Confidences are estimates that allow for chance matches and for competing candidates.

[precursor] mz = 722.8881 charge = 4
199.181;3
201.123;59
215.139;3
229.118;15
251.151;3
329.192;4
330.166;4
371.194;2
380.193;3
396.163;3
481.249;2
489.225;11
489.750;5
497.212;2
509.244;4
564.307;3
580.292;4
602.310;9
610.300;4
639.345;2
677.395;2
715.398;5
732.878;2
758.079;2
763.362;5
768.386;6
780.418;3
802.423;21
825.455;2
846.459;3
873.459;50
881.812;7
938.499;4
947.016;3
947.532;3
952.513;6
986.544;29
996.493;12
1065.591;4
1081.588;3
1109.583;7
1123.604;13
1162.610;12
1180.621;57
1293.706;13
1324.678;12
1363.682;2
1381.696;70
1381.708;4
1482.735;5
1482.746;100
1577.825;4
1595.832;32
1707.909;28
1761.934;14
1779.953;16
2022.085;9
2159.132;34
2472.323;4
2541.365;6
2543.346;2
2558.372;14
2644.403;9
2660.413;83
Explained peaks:
- 329.192: y3+
- 489.225: y4+
- 602.310: y5+
- 715.398: y6+
- 802.423: y7+
- 873.459: y8+
- 986.544: y9+
- 1123.604: y10+
- 1324.678: y13+
- 1381.696: y14+
- 1482.746: y15+
- 1595.832: y16+
- 1779.953: y18+
- 947.016: y19++
- 2022.085: y20+
- 2159.132: y21+
- 758.079: y22+++
- 2472.323: y24+
- 2660.413: y26+
- 229.118: b2+
- 330.166: b3+
- 996.493: b9+
- 1109.583: b10+
- 1180.621: b11+
- 1293.706: b12+
- 1363.682: y14-H2O+
- 732.878: y15-H2O++
- 1577.825: y16-H2O+
- 1761.934: y18-H2O+
- 938.499: y19-NH3++
- 2541.365: y25-H2O+
- 489.750: b9-H2O++
- 1162.610: b11-H2O+
- 201.123: a2+
- 1081.588: a10+
- 215.139: int. LT
- 251.151: int. LH
- 380.193: int. LHE
Leading candidate: DLTSSLLHEIALLTGGSGHLASLLC[+57.0215]GPR
Est. probability: 85%
Close rivals: DLTSSLLHEIALLTGGGSHLASLLC[+57.0215]GPR (confidence 10%)
Two adjacent residues could be the other way round.
Chemical formula: C125H210N36O40S
Taxon: Nematostella vectensis
Order taken from the database: D1-L2, S5-L6, G16-G18, G26-R28

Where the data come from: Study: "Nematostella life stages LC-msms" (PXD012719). The sample material stems from Nematostella vectensis. Proteolysis was carried out with trypsin. The instrument was Q Exactive. Processing: isotope clusters collapsed and converted to charge 1; other peaks left as measured.